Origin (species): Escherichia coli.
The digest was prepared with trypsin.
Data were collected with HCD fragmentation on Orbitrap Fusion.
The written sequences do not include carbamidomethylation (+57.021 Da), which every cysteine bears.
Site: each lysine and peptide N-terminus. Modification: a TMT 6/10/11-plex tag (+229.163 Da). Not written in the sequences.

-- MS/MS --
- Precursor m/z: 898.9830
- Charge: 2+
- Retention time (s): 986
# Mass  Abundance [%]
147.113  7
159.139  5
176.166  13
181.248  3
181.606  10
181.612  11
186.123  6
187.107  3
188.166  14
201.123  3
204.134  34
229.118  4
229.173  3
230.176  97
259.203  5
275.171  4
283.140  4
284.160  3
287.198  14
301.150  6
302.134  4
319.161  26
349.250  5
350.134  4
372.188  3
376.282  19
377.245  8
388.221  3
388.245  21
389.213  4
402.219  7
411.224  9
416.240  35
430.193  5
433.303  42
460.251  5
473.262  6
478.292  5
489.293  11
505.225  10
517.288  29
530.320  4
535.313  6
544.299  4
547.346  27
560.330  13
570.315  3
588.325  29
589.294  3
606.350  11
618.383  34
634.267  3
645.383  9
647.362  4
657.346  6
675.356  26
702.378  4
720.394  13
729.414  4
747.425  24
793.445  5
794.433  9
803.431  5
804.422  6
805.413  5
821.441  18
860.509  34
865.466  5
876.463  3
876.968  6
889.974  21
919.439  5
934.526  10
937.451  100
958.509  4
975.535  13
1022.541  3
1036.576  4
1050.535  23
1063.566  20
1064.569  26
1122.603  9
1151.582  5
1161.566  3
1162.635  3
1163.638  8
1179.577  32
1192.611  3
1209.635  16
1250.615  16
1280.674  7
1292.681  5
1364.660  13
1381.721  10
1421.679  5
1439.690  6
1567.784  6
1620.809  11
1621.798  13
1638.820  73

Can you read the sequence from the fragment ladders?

Precursor neutral mass is 1795.951 Da (m/z 898.9830, charge state 2+).

We read the y series from the C-terminus, starting from water plus a proton (19.018):
y1 376.282: +357.264 = K(+229.16)
y2 433.303: +57.021 = G
y3 547.346: +114.043 = N
y4 618.383: +71.037 = A
y5 747.425: +129.042 = E
y6 860.509: +113.084 = L/I
y7 975.535: +115.026 = D
y8 1122.603: +147.068 = F
y9 1209.635: +87.032 = S
y10 1280.674: +71.039 = A
y11 1381.721: +101.047 = T
Step from the final y ion to the whole peptide (MH+): 415.24 = a gap that may be W, or A + D, or E + G, after taking off the terminal +229.16 (this step gives no order)

b-ion ladder, read starting at the N-terminus, from a single proton (1.007):
b1 287.198: +286.191 = G with the terminal +229.16
b2 416.240: +129.042 = E
b3 517.288: +101.048 = T
b4 588.325: +71.037 = A
b5 675.356: +87.031 = S
b7 937.451: +262.095 = a gap that may be D + F, or M + M (this step gives no order)
b8 1050.535: +113.084 = L/I
b9 1179.577: +129.042 = E
b10 1250.615: +71.038 = A
b11 1364.660: +114.045 = N
b12 1421.679: +57.019 = G
Gap between the last b ion and the whole peptide (MH+, less water): 357.27 = K(+229.16)

The matched peptide reads GETASFDIEANGK and has a calculated mass of 1795.936 Da. The mass differences alone cannot distinguish L from I.

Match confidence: 99%
Identified fragments: {"201.123": "int. DI-CO", "229.118": "int. DI", "287.198": "b1", "302.134": "int. ETA", "350.134": "int. SFD", "376.282": "y1", "388.245": "a2", "416.240": "b2", "433.303": "y2", "489.293": "a3", "517.288": "b3", "530.320": "y3-NH3", "547.346": "y3", "560.330": "a4", "570.315": "b4-H2O", "588.325": "b4", "618.383": "y4", "647.362": "a5", "657.346": "b5-H2O", "675.356": "b5", "729.414": "y5-H2O", "747.425": "y5", "804.422": "b6-H2O", "860.509": "y6", "889.974": "parent-H2O^2", "919.439": "b7-H2O", "937.451": "b7", "958.509": "y7-NH3", "975.535": "y7", "1022.541": "a8", "1050.535": "b8", "1122.603": "y8", "1151.582": "a9", "1161.566": "b9-H2O", "1179.577": "b9", "1192.611": "y9-NH3", "1209.635": "y9", "1250.615": "b10", "1280.674": "y10", "1364.660": "b11", "1381.721": "y11", "1421.679": "b12"}